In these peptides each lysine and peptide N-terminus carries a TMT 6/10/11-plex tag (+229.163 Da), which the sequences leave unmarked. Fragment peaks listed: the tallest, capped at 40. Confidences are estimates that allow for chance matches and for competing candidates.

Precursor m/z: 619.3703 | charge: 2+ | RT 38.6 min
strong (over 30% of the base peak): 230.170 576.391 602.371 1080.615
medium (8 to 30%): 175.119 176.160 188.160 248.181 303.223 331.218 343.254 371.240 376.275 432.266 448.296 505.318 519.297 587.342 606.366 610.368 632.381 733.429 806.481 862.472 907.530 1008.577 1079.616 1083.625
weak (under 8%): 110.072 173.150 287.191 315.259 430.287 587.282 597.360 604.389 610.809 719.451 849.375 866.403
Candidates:
1. TTSITEK [0.99]
Elemental formula: C48[13C]8H98N10[15N]2O18
Monoisotopic mass: 1236.7331 Da
Matched intensity: 44%
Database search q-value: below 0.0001
Protein: Cardiomyopathy-associated protein 5 (CMYA5, A0A3Q2HGQ7)
Residues: 2913-2919
Species: Equus caballus
Residues the ladder does not order: none
Peak annotations: 230.170 cleaved tag, 303.223 a1, 331.218 b1, 376.275 y1, 432.266 b2, 505.318 y2, 519.297 b3, 604.389 a4, 606.366 y3, 610.368 precursor-H2O++, 632.381 b4, 719.451 y4, 733.429 b5, 806.481 y5, 862.472 b6, 907.530 y6

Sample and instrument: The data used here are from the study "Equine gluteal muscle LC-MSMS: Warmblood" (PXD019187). Species sampled: Equus caballus. Snap-frozen gluteal muscle in RIPA buffer; FASP trypsin digest; C18 desalting; TMT10 labelling, pooled; OFFGEL fractionation into 12 fractions; EASY-nLC 1200 C18 nano-LC; Q Exactive HF-X, top 20 HCD. Sample details: strain: Warmblood; material: gluteus medius muscle; mixed groups: myofibrillar myopathy and control horses in one TMT10 set; extract: RIPA buffer protein extract, tryptic peptides. Proteins were digested with trypsin.